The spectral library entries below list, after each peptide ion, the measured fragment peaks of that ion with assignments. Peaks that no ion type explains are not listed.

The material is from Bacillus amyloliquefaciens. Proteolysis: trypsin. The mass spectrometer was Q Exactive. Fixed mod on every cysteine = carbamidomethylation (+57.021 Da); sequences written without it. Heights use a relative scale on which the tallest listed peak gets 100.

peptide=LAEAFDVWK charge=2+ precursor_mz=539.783
MZ=102.055; i=10; ann=imm(E),
MZ=120.081; i=42; ann=imm(F),
MZ=147.112; i=12; ann=y1,
MZ=157.134; i=100; ann=a2,
MZ=159.092; i=42; ann=imm(W),
MZ=185.129; i=53; ann=b2,
MZ=201.087; i=27; ann=internal-AE,
MZ=263.102; i=7; ann=internal-FD,
MZ=272.123; i=10; ann=internal-AEA,
MZ=314.172; i=6; ann=b3,
MZ=316.166; i=12; ann=y2-NH3,
MZ=333.192; i=65; ann=y2,
MZ=334.141; i=28; ann=internal-AFD,
MZ=362.169; i=9; ann=internal-FDV,
MZ=432.262; i=14; ann=y3,
MZ=463.180; i=9; ann=internal-EAFD,
MZ=547.291; i=11; ann=y4,
MZ=694.359; i=14; ann=y5,
MZ=765.392; i=9; ann=y6,
MZ=894.440; i=13; ann=y7,
MZ=965.463; i=13; ann=y8
Estimated confidence: secure

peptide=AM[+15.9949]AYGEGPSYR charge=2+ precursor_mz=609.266
MZ=102.055; i=6; ann=imm(E),
MZ=136.076; i=24; ann=imm(Y),
MZ=155.081; i=25; ann=b2-CH4SO,
MZ=175.119; i=9; ann=y1,
MZ=191.083; i=7; ann=a2,
MZ=219.080; i=60; ann=b2,
MZ=226.118; i=6; ann=b3-CH4SO,
MZ=244.093; i=52; ann=internal-GEG,
MZ=290.117; i=28; ann=b3,
MZ=491.224; i=6; ann=y9-H2O++,
MZ=522.266; i=10; ann=y4,
MZ=562.269; i=8; ann=y5-NH3,
MZ=577.272; i=10; ann=precursor-CH4SO++,
MZ=579.289; i=50; ann=y5,
MZ=765.355; i=74; ann=y7,
MZ=928.417; i=55; ann=y8,
MZ=999.454; i=100; ann=y9
Estimated confidence: secure

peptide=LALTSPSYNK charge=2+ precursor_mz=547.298
MZ=136.076; i=21; ann=imm(Y),
MZ=157.133; i=86; ann=a2,
MZ=185.093; i=13; ann=internal-SP,
MZ=185.128; i=100; ann=b2,
MZ=261.156; i=17; ann=y2,
MZ=424.217; i=20; ann=y3,
MZ=462.198; i=16; ann=internal-PSYN,
MZ=608.305; i=97; ann=y5,
MZ=695.334; i=68; ann=y6,
MZ=796.381; i=64; ann=y7,
MZ=909.462; i=55; ann=y8,
MZ=980.487; i=22; ann=y9
Estimated confidence: secure

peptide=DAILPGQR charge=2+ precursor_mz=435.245
MZ=158.092; i=2; ann=y1-NH3,
MZ=159.077; i=15; ann=a2,
MZ=175.119; i=13; ann=y1,
MZ=187.071; i=23; ann=b2,
MZ=229.129; i=4; ann=y4++,
MZ=272.160; i=4; ann=a3,
MZ=283.141; i=2; ann=internal-PGQ,
MZ=300.156; i=16; ann=b3,
MZ=360.198; i=7; ann=y3,
MZ=440.224; i=14; ann=y4-NH3,
MZ=457.251; i=100; ann=y4,
MZ=570.335; i=41; ann=y5,
MZ=683.418; i=11; ann=y6
Estimated confidence: secure